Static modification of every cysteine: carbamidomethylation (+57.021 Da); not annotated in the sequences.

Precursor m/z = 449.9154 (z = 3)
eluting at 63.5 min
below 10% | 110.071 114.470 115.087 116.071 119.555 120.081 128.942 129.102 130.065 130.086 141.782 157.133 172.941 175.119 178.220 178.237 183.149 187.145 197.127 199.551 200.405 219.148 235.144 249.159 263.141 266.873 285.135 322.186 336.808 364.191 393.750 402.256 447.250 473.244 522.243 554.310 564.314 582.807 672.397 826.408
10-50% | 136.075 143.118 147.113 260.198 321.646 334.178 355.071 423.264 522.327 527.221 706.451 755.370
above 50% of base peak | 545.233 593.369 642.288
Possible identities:
* SREGDPLAVYLK: 99%
Molecular formula: C60H98N16O19
Calculated monoisotopic mass: 1346.7194 Da
Mass error: +3.7 ppm
Intensity explained: 72%
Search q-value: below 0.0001
Fragment ions:
* 129.102 = y1-H2O
* 130.086 = y1-NH3
* 136.075 = immonium Y
* 147.113 = y1
* 235.144 = internal VY-CO
* 260.198 = y2
* 263.141 = internal VY
* 321.646 = b6 2+
* 334.178 = internal AVY
* 402.256 = y7 2+
* 423.264 = y3
* 522.327 = y4
* 527.221 = b5-H2O
* 545.233 = b5
* 593.369 = y5
* 642.288 = b6
* 706.451 = y6
* 755.370 = b7
* 826.408 = b8

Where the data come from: The proteins were cleaved with trypsin. Recorded with HCD fragmentation (instrument: Orbitrap Fusion Lumos).